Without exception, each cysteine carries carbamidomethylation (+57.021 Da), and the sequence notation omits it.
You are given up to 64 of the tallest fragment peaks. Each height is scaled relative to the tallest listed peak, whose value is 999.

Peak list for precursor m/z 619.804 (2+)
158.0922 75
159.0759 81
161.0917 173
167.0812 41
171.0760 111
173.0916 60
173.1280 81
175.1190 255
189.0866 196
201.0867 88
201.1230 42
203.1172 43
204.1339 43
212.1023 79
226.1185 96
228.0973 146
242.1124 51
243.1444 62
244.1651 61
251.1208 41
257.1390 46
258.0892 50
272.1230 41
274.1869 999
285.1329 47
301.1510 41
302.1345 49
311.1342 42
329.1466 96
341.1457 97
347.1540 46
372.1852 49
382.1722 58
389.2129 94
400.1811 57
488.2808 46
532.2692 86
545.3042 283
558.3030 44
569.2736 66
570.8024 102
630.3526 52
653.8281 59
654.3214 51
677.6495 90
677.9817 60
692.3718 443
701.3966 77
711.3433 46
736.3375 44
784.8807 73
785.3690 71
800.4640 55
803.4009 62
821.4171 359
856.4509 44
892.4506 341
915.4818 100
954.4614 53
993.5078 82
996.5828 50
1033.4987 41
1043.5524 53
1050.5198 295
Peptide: STGTAEFGVDVR
Conf.: very strong
Formula: C52H83N15O20; Calculated monoisotopic mass: 1237.5939 Da; Bond coverage: 10 of 11; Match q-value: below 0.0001; Protein's organism: Ruegeria pomeroyi; Order taken from the database: S1-T2
Fragment annotation: [(158.09, "y_1-NH3"), (159.08, "internal TG"), (161.09, "a_2"), (171.08, "b_2-H2O"), (173.09, "internal TA"), (175.12, "y_1"), (189.09, "b_2"), (201.09, "internal AE"), (228.10, "b_3-H2O"), (272.12, "internal GVD"), (274.19, "y_2"), (302.13, "internal TAE"), (329.15, "b_4-H2O"), (347.15, "b_4"), (372.19, "y_3-NH3"), (389.21, "y_3"), (400.18, "b_5-H2O"), (488.28, "y_4"), (545.30, "y_5"), (692.37, "y_6"), (803.40, "y_7-H2O"), (821.42, "y_7"), (892.45, "y_8"), (993.51, "y_9"), (1033.50, "y_10-NH3"), (1050.52, "y_10")]

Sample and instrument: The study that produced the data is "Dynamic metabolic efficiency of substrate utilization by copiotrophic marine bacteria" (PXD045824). Species listed for the study: Alteromonas macleodii and Ruegeria pomeroyi DSS-3. Sample details: strain: DSS-3; material: cells; medium: acetate. Digested with trypsin. Recorded on Orbitrap Fusion.